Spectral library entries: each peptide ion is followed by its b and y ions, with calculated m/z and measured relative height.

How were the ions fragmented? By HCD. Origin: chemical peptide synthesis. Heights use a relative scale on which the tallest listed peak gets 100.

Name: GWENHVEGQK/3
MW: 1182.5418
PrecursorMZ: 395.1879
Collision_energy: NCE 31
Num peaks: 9
147.113 100 y1
244.108 48 b2
332.193 34 y3
349.185 46 y6 2+
406.206 33 y7 2+
461.235 35 y4
470.728 52 y8 2+
560.304 52 y5
697.363 21 y6

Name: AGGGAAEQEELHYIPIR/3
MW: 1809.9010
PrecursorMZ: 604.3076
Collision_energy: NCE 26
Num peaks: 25
129.066 14 b2
175.119 3 y1
186.087 12 b3
243.109 19 b4
314.146 21 b5
385.183 6 b6
385.256 22 y3
399.735 3 y6 2+
456.277 4 y7 2+
498.340 8 y4
514.226 2 b7
520.798 3 y8 2+
585.319 10 y9 2+
649.349 24 y10 2+
661.403 10 y5
713.870 52 y11 2+
749.388 100 y12 2+
784.907 22 y13 2+
798.462 8 y6
813.418 15 y14 2+
841.928 24 y15 2+
870.439 17 y16 2+
911.546 2 y7
1040.589 2 y8
1169.631 2 y9

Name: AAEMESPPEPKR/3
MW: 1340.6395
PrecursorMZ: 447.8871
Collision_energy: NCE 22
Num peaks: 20
143.081 47 b2
175.119 2 y1
200.637 2 y3 2+
272.124 23 b3
313.685 4 y5 2+
362.211 71 y6 2+
400.267 8 y3
403.165 4 b4
405.727 51 y7 2+
470.248 40 y8 2+
529.309 2 y4
532.207 2 b5
535.769 87 y9 2+
600.290 100 y10 2+
619.239 1 b6
626.362 13 y5
635.808 21 y11 2+
723.415 16 y6
810.447 8 y7
939.489 4 y8

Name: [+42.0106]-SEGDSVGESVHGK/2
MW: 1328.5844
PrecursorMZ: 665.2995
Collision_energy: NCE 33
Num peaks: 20
130.050 21 b1
147.113 14 y1
204.134 25 y2
259.092 10 b2
316.114 18 b3
341.193 61 y3
431.141 10 b4
440.262 10 y4
450.233 3 y9 2+
518.173 17 b5
527.294 15 y5
536.257 7 y11 2+
600.778 4 y12 2+
656.336 27 y6
674.263 4 b7
713.358 100 y7
812.426 25 y8
899.458 30 y9
1014.485 14 y10
1071.506 21 y11

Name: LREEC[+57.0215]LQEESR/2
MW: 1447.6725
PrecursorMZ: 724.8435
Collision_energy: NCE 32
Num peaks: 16
175.119 27 y1
262.151 100 y2
270.192 9 b2
391.194 27 y3
520.236 9 y4
528.278 18 b4
648.295 18 y5
688.308 9 b5
761.379 18 y6
801.392 18 b6
921.409 36 y7
929.451 18 b7
1050.452 27 y8
1058.494 36 b8
1179.495 45 y9
1187.536 64 b9

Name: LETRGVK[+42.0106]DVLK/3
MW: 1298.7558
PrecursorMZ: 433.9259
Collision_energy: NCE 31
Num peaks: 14
147.113 31 y1
243.134 9 b2
260.197 20 y2
359.265 12 y3
471.256 2 b8 2+
474.292 6 y4
478.798 2 y8 2+
529.322 87 y9 2+
593.843 100 y10 2+
644.398 6 y5
656.373 3 b6
800.488 5 y7
941.505 7 b8
1040.573 14 b9

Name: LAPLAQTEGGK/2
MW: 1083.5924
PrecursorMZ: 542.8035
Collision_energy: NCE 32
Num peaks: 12
147.113 1 y1
185.128 7 b2
261.156 5 y3
282.181 6 b3
390.198 2 y4
450.743 100 y9 2+
486.261 3 y10 2+
491.246 7 y5
619.305 6 y6
690.342 43 y7
803.426 17 y8
900.479 15 y9

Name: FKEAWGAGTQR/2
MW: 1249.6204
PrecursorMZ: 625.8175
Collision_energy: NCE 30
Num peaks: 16
175.119 9 y1
276.171 30 b2
404.225 2 y3
405.213 24 b3
461.247 10 y4
476.250 11 b4
532.284 9 y5
552.283 31 y10 2+
589.305 62 y6
662.330 8 b5
719.351 3 b6
775.385 54 y7
790.388 3 b7
846.422 55 y8
847.410 12 b8
975.464 100 y9

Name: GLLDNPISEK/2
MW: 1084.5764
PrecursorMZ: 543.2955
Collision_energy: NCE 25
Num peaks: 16
147.113 4 y1
171.113 40 b2
276.155 3 y2
284.197 15 b3
344.187 2 y6 2+
363.187 21 y3
399.224 7 b4
458.243 55 y8 2+
476.271 2 y4
513.267 4 b5
514.785 4 y9 2+
573.324 36 y5
687.367 36 y6
723.404 3 b7
802.394 100 y7
915.478 94 y8

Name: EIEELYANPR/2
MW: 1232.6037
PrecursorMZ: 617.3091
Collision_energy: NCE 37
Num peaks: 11
175.119 9 y1
243.134 21 b2
272.172 33 y2
372.177 14 b3
386.215 17 y3
457.252 58 y4
501.219 4 b4
620.315 100 y5
733.399 59 y6
862.442 45 y7
991.484 61 y8

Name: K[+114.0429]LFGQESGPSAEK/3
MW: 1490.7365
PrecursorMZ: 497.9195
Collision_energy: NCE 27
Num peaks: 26
147.113 7 y1
266.142 33 y5 2+
276.155 7 y2
280.663 1 b4 2+
294.653 12 y6 2+
338.169 9 y7 2+
344.692 8 b5 2+
347.193 9 y3
356.229 27 b2
409.214 9 b6 2+
434.225 12 y4
452.730 5 b7 2+
466.720 1 y9 2+
481.241 1 b8 2+
503.298 31 b3
531.277 57 y5
560.319 14 b4
568.765 3 y11 2+
588.299 78 y6
675.331 100 y7
688.378 49 b5
804.373 33 y8
817.420 19 b6
904.452 3 b7
961.474 3 b8
989.453 2 y10

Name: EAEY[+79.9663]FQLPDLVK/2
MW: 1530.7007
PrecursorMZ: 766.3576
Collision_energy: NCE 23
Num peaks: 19
147.113 11 y1
201.087 5 b2
246.181 6 y2
330.130 5 b3
359.265 2 y3
474.292 2 y4
571.345 100 y5
573.159 7 b4
666.318 20 y10 2+
684.429 41 y6
701.836 2 y11 2+
720.228 5 b5
812.488 20 y7
848.286 9 b6
959.556 28 y8
961.370 11 b7
1202.586 17 y9
1331.628 5 y10
1385.602 2 b11

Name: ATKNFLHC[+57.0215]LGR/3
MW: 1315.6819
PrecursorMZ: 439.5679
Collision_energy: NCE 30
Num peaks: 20
173.092 17 b2
175.119 16 y1
232.140 14 y2
253.131 4 y4 2+
321.661 40 y5 2+
345.224 29 y3
378.203 13 y6 2+
406.724 2 b7 2+
415.230 5 b4
451.737 21 y7 2+
505.255 100 y4
508.758 65 y8 2+
562.298 11 b5
572.806 67 y9 2+
623.330 22 y10 2+
642.314 83 y5
675.382 6 b6
755.398 30 y6
902.466 20 y7
1016.509 17 y8